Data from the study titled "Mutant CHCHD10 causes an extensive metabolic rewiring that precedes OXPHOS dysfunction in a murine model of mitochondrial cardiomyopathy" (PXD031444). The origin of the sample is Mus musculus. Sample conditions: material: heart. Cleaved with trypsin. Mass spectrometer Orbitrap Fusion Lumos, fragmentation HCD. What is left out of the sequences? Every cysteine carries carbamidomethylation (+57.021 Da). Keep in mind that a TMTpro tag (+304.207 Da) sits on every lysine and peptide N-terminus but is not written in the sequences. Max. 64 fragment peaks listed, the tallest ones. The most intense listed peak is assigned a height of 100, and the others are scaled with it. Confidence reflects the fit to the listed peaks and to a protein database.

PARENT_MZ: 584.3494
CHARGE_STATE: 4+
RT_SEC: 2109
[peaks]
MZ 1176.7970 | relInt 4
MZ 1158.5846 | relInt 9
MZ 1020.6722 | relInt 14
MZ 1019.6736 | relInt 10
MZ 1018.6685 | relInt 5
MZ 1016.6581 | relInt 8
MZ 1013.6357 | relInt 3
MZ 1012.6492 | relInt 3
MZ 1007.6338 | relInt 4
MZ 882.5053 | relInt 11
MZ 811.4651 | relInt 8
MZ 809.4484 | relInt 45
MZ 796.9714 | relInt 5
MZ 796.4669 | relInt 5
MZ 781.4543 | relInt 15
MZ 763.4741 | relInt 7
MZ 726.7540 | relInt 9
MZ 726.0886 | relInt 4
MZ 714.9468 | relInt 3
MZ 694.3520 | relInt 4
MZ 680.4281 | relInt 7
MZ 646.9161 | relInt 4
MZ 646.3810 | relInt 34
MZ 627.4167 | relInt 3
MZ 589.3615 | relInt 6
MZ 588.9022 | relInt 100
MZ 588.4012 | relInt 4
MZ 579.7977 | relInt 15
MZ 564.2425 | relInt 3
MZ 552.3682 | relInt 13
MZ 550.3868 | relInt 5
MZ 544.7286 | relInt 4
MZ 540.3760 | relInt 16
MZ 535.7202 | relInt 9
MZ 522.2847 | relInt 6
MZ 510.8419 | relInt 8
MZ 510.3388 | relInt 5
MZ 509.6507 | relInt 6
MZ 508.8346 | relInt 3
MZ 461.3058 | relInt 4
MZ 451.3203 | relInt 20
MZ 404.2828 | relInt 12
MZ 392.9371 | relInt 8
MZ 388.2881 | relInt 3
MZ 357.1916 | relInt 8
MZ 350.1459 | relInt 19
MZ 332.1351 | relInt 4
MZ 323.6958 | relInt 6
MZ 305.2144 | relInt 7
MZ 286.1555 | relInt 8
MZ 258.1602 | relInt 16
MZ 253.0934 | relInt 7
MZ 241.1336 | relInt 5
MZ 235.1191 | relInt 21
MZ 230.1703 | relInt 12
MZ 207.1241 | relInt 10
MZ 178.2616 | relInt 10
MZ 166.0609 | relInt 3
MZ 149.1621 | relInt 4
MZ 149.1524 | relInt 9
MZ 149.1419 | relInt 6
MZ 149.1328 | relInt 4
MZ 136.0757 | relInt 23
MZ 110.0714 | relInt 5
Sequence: VGQGYPHDPPKVK
Chance of being right: 99%
Modified residues: only the fixed ones; Formula: C89[13C]21H175N21[15N]6O27; Monoisotopic mass: 2333.3677 Da; Precursor mass error: +0.3 ppm; Cleavages seen: 11 of 12; Measured neutral mass: 2333.368 Da; Order not shown by the fragments: P10-K11
What each peak is:
- 588.9022: y5^2
- 809.4484: b5
- 646.3810: b4
- 136.0757: Imm-Y
- 235.1191: int PH
- 451.3203: y1
- 350.1459: int PHD
- 540.3760: y4^2
- 781.4543: a5
- 579.7977: b8^2
- 404.2828: b1
- 207.1241: int PH-CO
- 1158.5846: b8
- 392.9371: y5^3
- 253.0934: int HD
- 763.4741: y8^2
- 305.2144: intact tag
- 589.3615: b3
- 522.2847: b7^2
- 550.3868: y2
- 110.0714: Imm-H
- 1176.7970: y5
- 461.3058: b2
- 714.9468: y7^2
- 627.4167: int PPK